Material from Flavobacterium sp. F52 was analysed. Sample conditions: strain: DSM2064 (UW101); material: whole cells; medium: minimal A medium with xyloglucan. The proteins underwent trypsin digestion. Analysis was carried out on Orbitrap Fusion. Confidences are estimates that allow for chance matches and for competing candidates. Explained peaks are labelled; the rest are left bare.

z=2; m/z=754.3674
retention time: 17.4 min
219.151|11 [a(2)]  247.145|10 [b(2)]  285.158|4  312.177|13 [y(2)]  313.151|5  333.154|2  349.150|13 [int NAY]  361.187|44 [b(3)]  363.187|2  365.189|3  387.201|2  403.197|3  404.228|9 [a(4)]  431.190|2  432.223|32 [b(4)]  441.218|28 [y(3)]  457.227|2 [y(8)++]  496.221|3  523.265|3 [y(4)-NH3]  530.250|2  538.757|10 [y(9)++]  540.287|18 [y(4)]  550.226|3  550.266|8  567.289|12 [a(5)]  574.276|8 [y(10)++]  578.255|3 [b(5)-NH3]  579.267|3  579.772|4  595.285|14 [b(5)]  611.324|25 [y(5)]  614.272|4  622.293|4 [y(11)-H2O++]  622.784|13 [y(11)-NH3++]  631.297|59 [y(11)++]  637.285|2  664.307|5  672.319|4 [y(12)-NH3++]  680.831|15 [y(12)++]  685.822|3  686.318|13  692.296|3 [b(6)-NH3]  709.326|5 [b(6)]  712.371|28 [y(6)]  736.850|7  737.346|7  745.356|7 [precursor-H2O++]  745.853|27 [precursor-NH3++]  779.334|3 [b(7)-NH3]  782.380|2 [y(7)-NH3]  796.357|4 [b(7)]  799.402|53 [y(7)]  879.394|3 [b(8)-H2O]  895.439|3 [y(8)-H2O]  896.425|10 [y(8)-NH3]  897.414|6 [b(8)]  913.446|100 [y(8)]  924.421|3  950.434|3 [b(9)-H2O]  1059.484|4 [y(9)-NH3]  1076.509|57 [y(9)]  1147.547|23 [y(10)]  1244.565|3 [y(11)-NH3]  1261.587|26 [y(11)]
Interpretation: FVNAYNSTAVEHR (confidence 0.99)
Calculated mass: 1506.7215 Da
Matched intensity: 89%
Bond coverage: 11 of 12
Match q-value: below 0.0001
Precursor neutral mass: 1506.720 Da
Stretches of unproven order: H12-R13